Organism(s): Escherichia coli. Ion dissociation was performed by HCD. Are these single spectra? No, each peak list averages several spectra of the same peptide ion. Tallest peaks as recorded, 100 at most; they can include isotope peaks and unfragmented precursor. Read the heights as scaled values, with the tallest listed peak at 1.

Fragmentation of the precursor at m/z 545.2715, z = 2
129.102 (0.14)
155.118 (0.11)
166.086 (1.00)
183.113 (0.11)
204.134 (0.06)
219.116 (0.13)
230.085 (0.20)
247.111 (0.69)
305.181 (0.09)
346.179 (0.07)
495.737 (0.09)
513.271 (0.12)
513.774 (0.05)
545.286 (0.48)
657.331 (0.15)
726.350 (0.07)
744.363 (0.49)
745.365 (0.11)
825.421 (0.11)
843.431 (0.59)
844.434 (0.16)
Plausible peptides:
1. VM(ox)VSGTGHTGK (confidence 0.99)
Monoisotopic mass: 1088.5284 Da; Cleavages seen: 6 of 10; Organism: Escherichia coli
Annotated peaks:
mz,ion
129.102,y1-H2O
183.113,b2-CH4SO
204.134,y2
219.116,a2
247.111,b2
305.181,y3
346.179,b3
495.737,y10(2+)
513.271,precursor-CH4SO(2+)
513.774,precursor-CH4SO(2+) M+1
657.331,y7
726.350,y8-H2O
744.363,y8
745.365,y8 M+1
825.421,y9-H2O
843.431,y9
844.434,y9 M+1